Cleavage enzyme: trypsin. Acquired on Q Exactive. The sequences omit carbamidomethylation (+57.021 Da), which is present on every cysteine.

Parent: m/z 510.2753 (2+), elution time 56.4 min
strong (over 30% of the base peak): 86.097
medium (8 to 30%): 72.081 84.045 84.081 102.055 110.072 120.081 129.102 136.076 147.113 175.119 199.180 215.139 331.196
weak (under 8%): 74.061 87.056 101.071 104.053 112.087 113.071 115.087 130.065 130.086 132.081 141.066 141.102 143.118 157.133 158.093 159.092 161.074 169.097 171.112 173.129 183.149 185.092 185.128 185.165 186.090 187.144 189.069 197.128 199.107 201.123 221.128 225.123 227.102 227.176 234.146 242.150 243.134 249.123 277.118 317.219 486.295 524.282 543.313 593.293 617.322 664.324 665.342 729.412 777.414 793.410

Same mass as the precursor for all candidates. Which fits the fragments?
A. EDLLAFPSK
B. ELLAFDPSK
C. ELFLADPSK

Option B: ELLAFDPSK. b and y ions matched: 3 for A, 7 for B and 5 for C.

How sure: near certain
Assignments:
| m/z | ion |
|---|---|
| 86.097 | Imm-L/I |
| 120.081 | Imm-F |
| 215.139 | a2 |
| 129.102 | y1-H2O |
| 331.196 | y3 |
| 84.045 | Imm-E-H2O |
| 199.180 | internal LL-CO |
| 84.081 | Imm-K-NH3 |
| 102.055 | a1 |
| 147.113 | y1 |
| 243.134 | b2 |
| 130.086 | y1-NH3 |
| 157.133 | internal LA-CO |
| 664.324 | y6 |
| 227.176 | internal LL |
| 185.128 | internal LA |
| 234.146 | y2 |
| 185.092 | internal PS |
| 225.123 | b2-H2O |
| 777.414 | y7 |
| 593.293 | y5 |